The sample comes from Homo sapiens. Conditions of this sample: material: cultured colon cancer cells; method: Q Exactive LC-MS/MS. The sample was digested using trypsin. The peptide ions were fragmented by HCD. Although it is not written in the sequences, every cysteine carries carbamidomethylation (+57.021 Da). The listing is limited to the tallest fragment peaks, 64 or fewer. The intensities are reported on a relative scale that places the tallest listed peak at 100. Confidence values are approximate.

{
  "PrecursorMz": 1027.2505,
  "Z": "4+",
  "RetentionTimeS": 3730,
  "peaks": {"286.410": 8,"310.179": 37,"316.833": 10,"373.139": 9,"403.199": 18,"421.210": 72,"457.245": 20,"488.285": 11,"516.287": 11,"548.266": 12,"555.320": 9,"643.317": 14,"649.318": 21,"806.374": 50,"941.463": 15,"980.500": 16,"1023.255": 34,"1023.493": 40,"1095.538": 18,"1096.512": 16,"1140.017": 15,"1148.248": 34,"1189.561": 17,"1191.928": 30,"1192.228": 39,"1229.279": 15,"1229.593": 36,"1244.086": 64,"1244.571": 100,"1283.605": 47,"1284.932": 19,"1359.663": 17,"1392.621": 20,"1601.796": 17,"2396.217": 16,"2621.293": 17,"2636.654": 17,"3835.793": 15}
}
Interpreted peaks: 310.179 -> y2, 457.245 -> y3, 643.317 -> y5, 806.374 -> y6, 1392.621 -> y11, 1244.086 -> y20(2+), 1229.279 -> y30(3+), 1283.605 -> y31(3+), 421.210 -> b3, 649.318 -> b5, 403.199 -> b3-18, 516.287 -> b4-18, 1244.571 -> b10-18, 1601.796 -> b13-18, 373.139 -> int DQE
First choice: EKYIDQEELNKTKPIWTRNPDDITNEEYGEFYK - 90%
Modified residues: none
Theoretical neutral mass: 4104.9593 Da
Order not shown by the fragments: E1-K2, I4-D5, Q6-K13, P14-D22, I23-E27, G29-E30, Y32-K33